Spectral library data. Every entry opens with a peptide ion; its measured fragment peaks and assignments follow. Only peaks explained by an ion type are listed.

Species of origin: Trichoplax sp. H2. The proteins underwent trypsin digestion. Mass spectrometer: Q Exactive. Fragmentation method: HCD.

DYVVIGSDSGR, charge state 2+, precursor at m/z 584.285
86.097 59 imm(L/I)
88.040 5 a1
112.087 3 imm(R-NH3)
136.075 35 imm(Y)
143.118 11 int IG-CO
171.112 3 int IG
171.149 10 int VV-CO
175.119 17 y1
199.145 9 int VV
240.134 15 int IGS-H2O
251.102 68 a2
258.145 5 int IGS
279.097 100 b2
319.171 24 y3
378.166 62 b3
477.234 16 b4
578.252 41 y6
691.335 68 y7
790.406 54 y8
889.466 5 y9
ID confidence: 99%

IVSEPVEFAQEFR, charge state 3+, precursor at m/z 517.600
72.081 30 imm(V)
84.045 10 imm(E-H2O)
86.097 100 imm(L/I)
101.071 2 imm(Q)
102.055 12 imm(E)
120.081 47 imm(F)
158.092 2 y1-NH3
169.133 10 int PV-CO
175.119 18 y1
185.165 22 a2
189.087 3 int SE-CO
191.117 3 int FA-CO
197.128 7 int PV
200.103 1 int AQ
213.159 11 b2
217.081 2 int SE
219.113 2 int FA
282.180 2 b3-H2O
305.161 2 y2-NH3
314.133 5 int SEP
322.187 8 y2
326.171 5 int EPV
451.229 5 y3
561.787 2 y9++
562.264 2 y4-NH3
579.291 11 y4
650.324 8 y5
797.390 8 y6
926.428 2 y7
ID confidence: 99%

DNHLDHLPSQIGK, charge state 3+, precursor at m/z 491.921
70.066 39 imm(P)
74.061 7 y1++
84.045 12 imm(Q-NH3)
84.081 28 imm(K-NH3)
86.097 100 imm(L/I)
87.056 5 imm(N)
88.040 4 a1
101.071 11 imm(Q)
110.071 28 imm(H)
129.102 40 y1-H2O
130.086 11 y1-NH3
147.113 15 y1
185.092 3 int PS
186.123 2 y2-H2O
187.107 3 y2-NH3
204.134 6 y2
216.097 4 int SQ
223.155 4 int HL-CO
251.150 2 int HL
295.140 5 int PSQ-H2O
313.149 7 int PSQ
315.183 7 y6++
317.219 6 y3
366.655 4 b6++
426.235 1 int LPSQ
428.252 2 y4-NH3
480.216 2 b4
532.308 2 y5
595.246 6 b5
629.361 13 y6
732.302 4 b6
ID confidence: 99%